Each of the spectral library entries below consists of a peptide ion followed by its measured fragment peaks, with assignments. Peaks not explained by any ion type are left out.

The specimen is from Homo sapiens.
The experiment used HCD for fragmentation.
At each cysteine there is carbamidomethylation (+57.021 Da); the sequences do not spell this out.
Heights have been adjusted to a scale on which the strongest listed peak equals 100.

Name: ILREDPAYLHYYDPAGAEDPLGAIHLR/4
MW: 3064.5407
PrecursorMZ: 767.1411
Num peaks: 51
211.144 7 internal-PL
213.086 4 internal-DP
226.118 6 internal-PAG
227.066 5 internal-ED-H2O
245.076 6 internal-ED
251.150 5 internal-LH
258.108 3 internal-GAE
268.164 4 internal-PLG
288.202 6 y2
297.155 4 internal-PAGA
301.128 4 internal-HY
316.113 4 internal-AED
332.159 3 internal-PAY
333.705 5 y6 2+
339.202 3 internal-PLGA
373.135 5 internal-GAED
401.180 4 internal-RED
408.234 4 y3-NH3
425.261 15 y3
426.197 4 internal-PAGAE
438.773 26 y8 2+
496.286 3 y9 2+
538.345 13 y4
541.224 18 internal-PAGAED
579.218 10 internal-HYYD
604.823 20 b10 2+
609.383 12 y5
627.345 46 b5
649.379 5 y6-NH3
666.403 100 y6
686.355 15 b11 2+
779.487 34 y7
795.435 7 b7
825.399 79 b13 2+
859.516 5 y8-NH3
873.926 8 b14 2+
876.539 73 y8
909.443 11 b15 2+
930.501 4 a8
937.955 23 b16 2+
958.496 15 b8
973.471 8 b17 2+
991.567 14 y9
1043.586 10 a9
1071.580 32 b9
1095.508 15 b19 2+
1208.637 11 b10
1248.672 5 y12
1371.708 4 b11
1534.772 3 b12
1649.796 12 b13
Match probability: 99%

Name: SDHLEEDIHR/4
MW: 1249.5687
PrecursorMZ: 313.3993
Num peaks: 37
110.072 48 immonium H
112.087 5 immonium R-NH3
156.593 37 y2 2+
157.108 7 y1-H2O
158.093 5 y1-NH3
175.119 95 y1
213.135 100 y3 2+
215.139 20 internal-LE-CO
223.155 6 internal-HL-CO
225.098 14 internal-DH-CO
227.066 14 internal-ED-H2O
243.134 16 internal-LE
245.077 6 internal-ED
251.150 21 internal-HL
253.093 94 internal-DH
270.648 6 y4 2+
294.168 26 y2-H2O
322.115 32 b3-H2O
326.165 18 y5-H2O 2+
340.126 21 b3
350.178 9 y8 3+
366.178 34 internal-DHL
388.520 18 y9 3+
390.686 23 y6-H2O 2+
425.263 37 y3
435.199 6 b4-H2O
453.210 9 b4
456.233 11 y7 2+
487.203 5 internal-LEED
495.221 25 internal-DHLE
540.289 27 y4
564.243 7 b5-H2O
582.253 13 b5
651.322 6 y5-H2O
669.333 27 y5
711.296 8 b6
798.379 10 y6
Match probability: 99%

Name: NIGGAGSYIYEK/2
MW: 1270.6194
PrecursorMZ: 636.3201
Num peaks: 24
129.103 6 y1-H2O
130.087 4 y1-NH3
136.077 6 immonium Y
143.119 2 internal-IG-CO
147.114 9 y1
171.114 2 internal-IG
200.141 100 a2
211.109 3 b2-NH3
228.136 21 b2
258.146 3 y2-H2O
268.131 2 b3-NH3
276.157 4 y2
277.156 2 internal-YI
285.157 3 b3
421.210 2 y3-H2O
439.222 15 y3
552.306 6 y4
715.371 3 y5
802.395 2 y6
859.425 8 y7
930.464 3 y8
987.485 7 y9
1026.493 2 y10-H2O
1044.506 51 y10
Match probability: 99%

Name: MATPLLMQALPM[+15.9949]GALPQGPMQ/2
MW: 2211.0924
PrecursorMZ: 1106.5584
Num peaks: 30
101.072 7 immonium Q
104.053 12 immonium M
130.050 8 y1-NH3
147.077 32 y1
260.108 6 y2-H2O
278.118 16 y2
283.141 18 internal-PQG
286.123 14 b3-H2O
302.118 6 internal-PM[+15.9949]G
324.230 19 internal-PLL
331.145 9 internal-MQA
373.155 14 internal-PM[+15.9949]GA
375.171 32 y3
414.182 7 y4-H2O
432.193 55 y4
444.230 8 internal-LMQA
455.271 9 internal-PLLM
486.240 18 internal-PM[+15.9949]GAL
511.235 15 internal-PQGPM
514.270 7 b5
583.329 14 internal-PLLMQ
609.345 7 b6-H2O
627.355 10 b6
640.279 9 y6-NH3
654.366 13 internal-PLLMQA
657.304 100 y6
770.387 9 y7
957.490 6 b9
1142.537 6 y11
1143.542 6 y11 isotope
Match probability: 99%

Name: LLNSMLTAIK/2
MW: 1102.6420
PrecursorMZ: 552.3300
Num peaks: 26
129.102 7 y1-H2O
130.086 6 y1-NH3
147.113 11 y1
199.180 100 a2
202.082 3 internal-NS
219.079 1 internal-SM
227.175 20 b2
228.133 3 internal-LN
260.195 6 y2
268.166 3 internal-LTA-H2O
286.177 1 internal-LTA
331.234 8 y3
333.122 4 internal-NSM
410.238 3 b4-H2O
430.735 2 y8-NH3 2+
432.282 15 y4
439.240 2 y8 2+
446.208 2 internal-LNSM
545.366 18 y5
676.406 9 y6
763.436 19 y7
859.467 6 y8-H2O
860.460 9 y8-NH3
877.480 49 y8
973.534 3 y9-NH3
990.555 9 y9
Match probability: 99%

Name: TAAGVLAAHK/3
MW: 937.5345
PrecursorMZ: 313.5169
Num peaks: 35
110.071 37 immonium H
115.086 15 internal-AA-CO
129.065 6 internal-AG
129.102 37 y1-H2O
130.086 7 y1-NH3
143.081 12 internal-AA
145.096 100 a2
147.112 10 y1
155.081 8 b2-H2O
157.096 7 internal-GV
173.091 37 b2
181.108 7 internal-AH-CO
200.102 13 internal-AAG
209.102 38 internal-AH
226.117 7 b3-H2O
228.133 22 internal-AGV
266.160 43 y2-H2O
270.165 8 y5 2+
280.139 33 internal-AAH
283.139 20 b4-H2O
284.170 39 y2
301.149 18 b4
337.194 12 y3-H2O
348.211 12 y7 2+
355.206 35 y3
372.222 14 a5
382.206 15 b5-H2O
383.729 8 y8 2+
393.222 18 internal-LAAH
400.217 12 b5
408.233 13 y4-H2O
426.244 88 y4
539.327 79 y5
638.395 7 y6
695.416 23 y7
Match probability: 99%